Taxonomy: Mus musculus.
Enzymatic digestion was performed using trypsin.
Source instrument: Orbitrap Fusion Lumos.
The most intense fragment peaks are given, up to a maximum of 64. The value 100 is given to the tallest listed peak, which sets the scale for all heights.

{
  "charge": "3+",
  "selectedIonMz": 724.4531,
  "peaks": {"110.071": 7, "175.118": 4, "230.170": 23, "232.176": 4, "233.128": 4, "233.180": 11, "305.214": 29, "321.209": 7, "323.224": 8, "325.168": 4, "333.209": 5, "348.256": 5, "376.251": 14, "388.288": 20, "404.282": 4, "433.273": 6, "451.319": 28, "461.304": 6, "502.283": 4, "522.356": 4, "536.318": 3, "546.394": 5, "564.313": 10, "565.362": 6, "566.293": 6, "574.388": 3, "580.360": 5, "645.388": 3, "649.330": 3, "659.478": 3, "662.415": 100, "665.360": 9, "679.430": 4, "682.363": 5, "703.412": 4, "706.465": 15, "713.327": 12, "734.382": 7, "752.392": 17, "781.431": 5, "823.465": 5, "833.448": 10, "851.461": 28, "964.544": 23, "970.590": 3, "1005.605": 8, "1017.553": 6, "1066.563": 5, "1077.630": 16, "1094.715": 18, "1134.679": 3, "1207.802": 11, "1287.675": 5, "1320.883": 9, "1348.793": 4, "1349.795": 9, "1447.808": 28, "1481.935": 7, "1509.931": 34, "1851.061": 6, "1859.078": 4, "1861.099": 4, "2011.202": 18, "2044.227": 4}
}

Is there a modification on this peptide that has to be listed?
Yes - a TMTpro tag on the N-terminus, a TMTpro tag on K9 and a TMTpro tag on K12.

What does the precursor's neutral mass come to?
Subtract 1.00728 from the m/z and multiply the result by 3: 2170.337 Da.

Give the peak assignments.
y1 +K(+304.21) 451.319, y2 +N 565.362, y3 +P 662.415, y4 +K(+304.21) 1094.715, y5 +L 1207.802, y6 +I 1320.883, y10+++ 580.360, b1 +(+304.21)-A 376.251, b2 +G 433.273, b3 +M 564.313, b4 +T 665.360, b5 +S 752.392, b6 +V 851.461, b7 +I 964.544, b8 +L 1077.630, b9 +K(+304.21) 1509.931, y3-NH3 645.388, b5-H2O 734.382, b6-H2O 833.448, a1 348.256, a3 536.318, a6 823.465, a9 1481.935, int LK(+304.21) 546.394, int ILK(+304.21) 659.478, cleaved tag 305.214

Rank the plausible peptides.
(+304.21)-AGMTSVILK(+304.21)PNK(+304.21) (0.99)